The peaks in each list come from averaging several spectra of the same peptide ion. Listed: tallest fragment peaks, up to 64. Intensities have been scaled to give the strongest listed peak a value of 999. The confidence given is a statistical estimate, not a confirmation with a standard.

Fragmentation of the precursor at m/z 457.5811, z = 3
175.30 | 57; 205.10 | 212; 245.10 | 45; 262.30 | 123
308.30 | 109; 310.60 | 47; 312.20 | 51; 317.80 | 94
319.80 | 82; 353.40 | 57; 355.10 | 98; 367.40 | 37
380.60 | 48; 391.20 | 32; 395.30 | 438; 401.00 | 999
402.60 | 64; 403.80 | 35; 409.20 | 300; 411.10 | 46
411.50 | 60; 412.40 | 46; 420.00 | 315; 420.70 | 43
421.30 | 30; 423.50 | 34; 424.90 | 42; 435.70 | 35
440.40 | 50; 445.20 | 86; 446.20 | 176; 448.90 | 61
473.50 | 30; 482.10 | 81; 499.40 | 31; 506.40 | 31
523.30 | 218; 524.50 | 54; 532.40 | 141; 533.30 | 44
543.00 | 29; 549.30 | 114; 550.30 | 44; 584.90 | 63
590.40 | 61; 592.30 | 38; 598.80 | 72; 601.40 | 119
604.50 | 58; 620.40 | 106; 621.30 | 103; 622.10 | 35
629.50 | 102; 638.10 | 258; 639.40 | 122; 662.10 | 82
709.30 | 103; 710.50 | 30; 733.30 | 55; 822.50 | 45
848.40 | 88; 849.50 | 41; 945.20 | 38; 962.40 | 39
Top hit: IGHLQIADNPHR, high, 99%
Theoretical neutral mass: 1369.7215 Da | Bonds covered: 11 of 11 | Source protein: Hydroxypyruvate isomerase (hyi, P30147) | Order not shown by the fragments: none
Identified fragments: 205.10 -> y3++, 262.30 -> y4++, 312.20 -> y2, 317.80 -> y8+++, 319.80 -> y5++, 355.10 -> y6++, 391.20 -> y3-H2O, 401.00 -> y10+++, 409.20 -> y3, 420.00 -> y11+++, 421.30 -> b4, 424.90 -> b8++, 482.10 -> b9++, 523.30 -> y4, 532.40 -> y9++, 549.30 -> b5, 550.30 -> b5 iso1, 598.80 -> b11++, 620.40 -> y11-H2O++ or y5-H2O, 629.50 -> y11++, 709.30 -> y6, 822.50 -> y7, 848.40 -> b8, 849.50 -> b8 iso1, 962.40 -> b9

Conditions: Organism: Escherichia coli. Acquired with CID fragmentation. Fragments were measured at unit resolution, so match them within 0.5 m/z.